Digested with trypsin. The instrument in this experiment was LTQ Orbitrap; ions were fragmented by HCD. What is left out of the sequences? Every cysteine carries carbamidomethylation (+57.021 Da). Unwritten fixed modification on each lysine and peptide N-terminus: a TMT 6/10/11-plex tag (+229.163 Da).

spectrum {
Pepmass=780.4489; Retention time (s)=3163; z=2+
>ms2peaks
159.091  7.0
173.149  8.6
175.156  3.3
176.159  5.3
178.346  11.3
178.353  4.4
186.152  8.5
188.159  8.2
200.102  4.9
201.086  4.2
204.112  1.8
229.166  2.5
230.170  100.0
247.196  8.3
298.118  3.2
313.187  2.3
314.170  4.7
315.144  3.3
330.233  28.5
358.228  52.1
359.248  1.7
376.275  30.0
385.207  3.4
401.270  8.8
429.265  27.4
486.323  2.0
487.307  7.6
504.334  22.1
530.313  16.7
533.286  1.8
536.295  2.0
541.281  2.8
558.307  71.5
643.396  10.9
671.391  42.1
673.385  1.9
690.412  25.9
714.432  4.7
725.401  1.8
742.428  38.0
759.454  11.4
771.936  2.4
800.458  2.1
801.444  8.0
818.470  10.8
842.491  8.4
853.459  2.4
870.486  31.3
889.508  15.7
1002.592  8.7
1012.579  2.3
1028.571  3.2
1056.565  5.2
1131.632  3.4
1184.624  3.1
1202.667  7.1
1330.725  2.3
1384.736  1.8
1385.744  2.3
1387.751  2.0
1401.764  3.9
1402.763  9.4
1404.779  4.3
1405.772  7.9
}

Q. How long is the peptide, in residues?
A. The peptide is 9 residues long.

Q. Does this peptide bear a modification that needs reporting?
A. No modifications to list.

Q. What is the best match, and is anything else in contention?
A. QAELAQWQK (confidence 99%)

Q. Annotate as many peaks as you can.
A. Imm-W 159.091, int AQ 200.102, int AE 201.086, tag ion 230.170, int LAQ 313.187, int AEL 314.170, int QW 315.144, a1 330.233, b1 358.228, y1-NH3 359.248, y1 376.275, int AELA 385.207, a2 401.270, b2 429.265, y2-H2O 486.323, y2-NH3 487.307, y2 504.334, a3 530.313, b3-NH3 541.281, b3 558.307, a4 643.396, b4 671.391, y3-NH3 673.385, y3 690.412, a5 714.432, b5-NH3 725.401, b5 742.428, precursor-NH3++ 771.936, y4-H2O 800.458, y4-NH3 801.444, y4 818.470, a6 842.491, b6-NH3 853.459, b6 870.486, y5 889.508, y6 1002.592, a7 1028.571, b7 1056.565, y7 1131.632, b8 1184.624, y8 1202.667

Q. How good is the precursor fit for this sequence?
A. The error is -2.6 ppm, given a calculated m/z of 780.4509.

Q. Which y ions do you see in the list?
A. y1, y2, y3, y4, y5, y6, y7 and y8.

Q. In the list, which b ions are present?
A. b1, b2, b3, b4, b5, b6, b7 and b8.